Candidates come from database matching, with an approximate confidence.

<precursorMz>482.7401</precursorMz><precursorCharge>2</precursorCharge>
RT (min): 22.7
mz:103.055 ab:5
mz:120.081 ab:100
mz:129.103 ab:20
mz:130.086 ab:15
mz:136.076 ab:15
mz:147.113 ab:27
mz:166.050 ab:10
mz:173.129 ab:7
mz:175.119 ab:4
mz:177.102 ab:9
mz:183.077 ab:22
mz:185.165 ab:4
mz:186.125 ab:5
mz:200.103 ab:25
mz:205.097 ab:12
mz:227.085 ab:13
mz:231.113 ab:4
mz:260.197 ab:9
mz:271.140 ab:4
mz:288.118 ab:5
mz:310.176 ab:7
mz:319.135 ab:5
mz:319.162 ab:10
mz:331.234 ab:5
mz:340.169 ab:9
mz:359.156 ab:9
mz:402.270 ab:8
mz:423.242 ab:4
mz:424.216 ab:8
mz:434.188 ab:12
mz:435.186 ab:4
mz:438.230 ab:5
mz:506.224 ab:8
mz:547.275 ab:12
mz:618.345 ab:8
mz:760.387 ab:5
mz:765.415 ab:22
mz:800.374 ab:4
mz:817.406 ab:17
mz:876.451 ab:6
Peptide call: FGNVIDGDK
Confidence: very high, 99%
Matched intensity: 51%; Bond coverage: 6 of 8; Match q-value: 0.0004; Measured neutral mass: 963.466 Da
What each peak is: imm(F) 120.081, y1-H2O 129.103, y1-NH3 130.086, y1 147.113, a2 177.102, b2 205.097, internal-GNV 271.140, y3 319.162, y4 434.188, y5 547.275, y7 760.387, y8-NH3 800.374, y8 817.406

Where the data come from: The digestion used trypsin. Acquisition details: instrument Q Exactive HF, fragmentation HCD.